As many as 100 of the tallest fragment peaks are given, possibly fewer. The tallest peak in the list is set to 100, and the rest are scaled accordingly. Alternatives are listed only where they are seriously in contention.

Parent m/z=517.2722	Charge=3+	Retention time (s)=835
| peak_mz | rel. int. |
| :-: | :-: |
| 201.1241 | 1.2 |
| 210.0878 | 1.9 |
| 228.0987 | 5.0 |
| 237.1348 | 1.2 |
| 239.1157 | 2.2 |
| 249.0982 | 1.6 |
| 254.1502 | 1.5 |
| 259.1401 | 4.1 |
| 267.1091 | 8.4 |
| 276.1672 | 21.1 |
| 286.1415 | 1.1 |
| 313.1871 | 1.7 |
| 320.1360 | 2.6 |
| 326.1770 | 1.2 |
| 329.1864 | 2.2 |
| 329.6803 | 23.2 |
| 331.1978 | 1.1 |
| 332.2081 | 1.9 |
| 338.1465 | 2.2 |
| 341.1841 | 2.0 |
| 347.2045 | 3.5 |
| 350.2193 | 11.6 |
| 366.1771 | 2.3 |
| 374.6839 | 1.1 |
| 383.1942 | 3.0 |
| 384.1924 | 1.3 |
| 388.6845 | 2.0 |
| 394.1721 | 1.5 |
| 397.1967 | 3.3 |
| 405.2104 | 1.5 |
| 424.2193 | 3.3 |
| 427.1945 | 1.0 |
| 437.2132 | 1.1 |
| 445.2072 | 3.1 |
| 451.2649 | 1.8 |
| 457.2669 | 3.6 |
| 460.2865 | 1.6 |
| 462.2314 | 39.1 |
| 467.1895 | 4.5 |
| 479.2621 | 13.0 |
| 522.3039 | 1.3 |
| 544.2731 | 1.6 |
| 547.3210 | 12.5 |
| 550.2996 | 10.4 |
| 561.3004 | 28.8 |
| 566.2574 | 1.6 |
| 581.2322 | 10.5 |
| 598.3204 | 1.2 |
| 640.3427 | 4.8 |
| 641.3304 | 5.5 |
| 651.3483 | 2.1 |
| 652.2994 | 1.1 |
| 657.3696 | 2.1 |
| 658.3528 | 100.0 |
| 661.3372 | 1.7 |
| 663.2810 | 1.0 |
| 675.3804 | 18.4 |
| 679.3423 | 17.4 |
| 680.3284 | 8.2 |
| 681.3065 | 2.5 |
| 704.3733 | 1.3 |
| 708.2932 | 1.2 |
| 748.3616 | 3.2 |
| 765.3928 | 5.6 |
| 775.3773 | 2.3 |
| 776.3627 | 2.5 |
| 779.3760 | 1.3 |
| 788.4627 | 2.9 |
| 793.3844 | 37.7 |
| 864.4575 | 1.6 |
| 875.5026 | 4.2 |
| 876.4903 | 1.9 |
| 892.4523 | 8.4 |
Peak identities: 276.1672 y(2), 405.2104 y(3), 462.2314 y(4), 561.3004 y(5), 658.3528 y(6), 329.6803 y(6)²⁺, 350.2193 b(3), 479.2621 b(4), 550.2996 b(5), 679.3423 b(6), 793.3844 b(7), 397.1967 b(7)²⁺, 892.4523 b(8), 259.1401 y(2)-NH3, 445.2072 y(4)-NH3, 544.2731 y(5)-NH3, 640.3427 y(6)-H2O, 641.3304 y(6)-NH3, 332.2081 b(3)-H2O, 661.3372 b(6)-H2O, 775.3773 b(7)-H2O, 776.3627 b(7)-NH3, 388.6845 b(7)-NH3²⁺, 451.2649 a(4), 522.3039 a(5), 651.3483 a(6), 765.3928 a(7), 864.4575 a(8), 237.1348 internal VH, 239.1157 internal HE-CO, 249.0982 internal HE-H2O, 254.1502 internal PVG, 267.1091 internal HE, 286.1415 internal VGE, 320.1360 internal HEA-H2O, 338.1465 internal HEA, 366.1771 internal VHE, 383.1942 internal PVGE, 437.2132 internal VHEA, 467.1895 internal HEAE
Proposed peptide: LVHEAENVPVGETR
Reliability: firm
Formula: C66H108N20O23
Error: +3.3 ppm
Share of listed intensity explained: 78%
Cleavages seen: 10 of 13
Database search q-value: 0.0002

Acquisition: In terms of species, the sample is from Galleria mellonella. Conditions of this sample: material: saliva; time: larva; medium: beeswax. The digest was prepared with trypsin. Source instrument: Q Exactive HF.